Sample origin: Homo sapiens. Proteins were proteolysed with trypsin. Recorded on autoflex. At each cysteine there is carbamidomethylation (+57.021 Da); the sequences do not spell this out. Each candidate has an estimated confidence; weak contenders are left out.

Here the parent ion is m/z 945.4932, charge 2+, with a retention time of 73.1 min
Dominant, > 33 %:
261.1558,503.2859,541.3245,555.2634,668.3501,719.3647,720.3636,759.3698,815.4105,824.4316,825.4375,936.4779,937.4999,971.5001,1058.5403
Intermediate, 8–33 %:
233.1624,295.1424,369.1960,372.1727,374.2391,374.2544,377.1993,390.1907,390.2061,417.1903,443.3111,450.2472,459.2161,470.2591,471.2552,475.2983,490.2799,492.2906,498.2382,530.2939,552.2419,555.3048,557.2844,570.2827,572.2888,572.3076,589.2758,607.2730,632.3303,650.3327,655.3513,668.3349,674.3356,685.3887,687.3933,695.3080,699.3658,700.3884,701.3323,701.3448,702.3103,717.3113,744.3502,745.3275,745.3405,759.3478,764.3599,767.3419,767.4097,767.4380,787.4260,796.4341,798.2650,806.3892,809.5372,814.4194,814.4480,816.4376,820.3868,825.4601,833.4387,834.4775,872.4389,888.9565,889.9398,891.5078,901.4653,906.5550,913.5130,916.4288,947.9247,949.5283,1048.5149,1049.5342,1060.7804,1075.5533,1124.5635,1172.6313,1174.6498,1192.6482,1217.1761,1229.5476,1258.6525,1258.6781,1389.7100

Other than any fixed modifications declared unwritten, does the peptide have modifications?
No.

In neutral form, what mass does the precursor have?
Computed: 1888.972 Da. Method: (m/z − 1.00728) × 2.

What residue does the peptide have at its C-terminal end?
R, arginine.

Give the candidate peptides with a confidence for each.
IFLEESLSFGVLGEHGR (99%)

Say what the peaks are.
369.1960 -> y3 | 498.2382 -> y4 | 555.2634 -> y5 | 668.3501 -> y6 | 767.4097 -> y7 | 824.4316 -> y8 | 971.5001 -> y9 | 1058.5403 -> y10 | 1258.6525 -> y12 | 815.4105 -> y15²⁺ | 888.9565 -> y16²⁺ | 261.1558 -> b2 | 374.2391 -> b3 | 503.2859 -> b4 | 632.3303 -> b5 | 719.3647 -> b6 | 650.3327 -> y6-H2O | 701.3448 -> b6-H2O | 814.4480 -> b7-H2O | 901.4653 -> b8-H2O | 1048.5149 -> b9-H2O | 233.1624 -> a2 | 936.4779 -> precursor-H2O²⁺ | 372.1727 -> int. LEE

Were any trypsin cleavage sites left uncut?
None present.

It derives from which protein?
Serine palmitoyltransferase 1 (SPTLC1, O15269), residues 271 to 287.